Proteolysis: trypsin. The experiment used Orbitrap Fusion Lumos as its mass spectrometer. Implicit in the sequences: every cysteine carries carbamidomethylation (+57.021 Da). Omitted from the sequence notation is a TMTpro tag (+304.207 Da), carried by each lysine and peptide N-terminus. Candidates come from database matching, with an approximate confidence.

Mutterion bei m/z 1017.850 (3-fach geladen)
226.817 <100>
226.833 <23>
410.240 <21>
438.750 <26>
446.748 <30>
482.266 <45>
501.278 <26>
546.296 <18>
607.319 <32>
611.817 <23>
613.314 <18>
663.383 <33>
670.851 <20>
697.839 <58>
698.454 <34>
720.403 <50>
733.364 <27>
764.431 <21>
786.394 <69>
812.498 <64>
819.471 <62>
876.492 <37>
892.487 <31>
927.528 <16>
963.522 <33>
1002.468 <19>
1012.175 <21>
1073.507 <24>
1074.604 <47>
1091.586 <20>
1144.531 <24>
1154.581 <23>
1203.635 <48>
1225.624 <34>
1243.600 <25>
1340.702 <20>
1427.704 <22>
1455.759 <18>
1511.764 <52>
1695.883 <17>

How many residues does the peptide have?
Residues: 25.

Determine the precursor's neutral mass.
It comes to 3050.528 Da, via (m/z − 1.00728) × 3.

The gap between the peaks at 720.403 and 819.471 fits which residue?
Subtraction gives 99.068, which matches the residue mass of valine (V) (99.068).

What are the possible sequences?
GMNLVGYDAMAIGNHEFDNPLTVLR
Confidence: 99%

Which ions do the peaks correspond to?
607.319 -> b3 | 670.851 -> y11^2 | 698.454 -> y6 | 720.403 -> b4 | 812.498 -> y7 | 819.471 -> b5 | 876.492 -> b6 | 927.528 -> y8 | 1012.175 -> p-NH3^3 | 1074.604 -> y9 | 1154.581 -> b8 | 1203.635 -> y10 | 1225.624 -> b9 | 1340.702 -> y11 | 1427.704 -> b11 | 1511.764 -> y13 | 1695.883 -> y15

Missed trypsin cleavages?
Missed cleavages: none.

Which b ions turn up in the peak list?
b3, b4, b5, b6, b8, b9 and b11.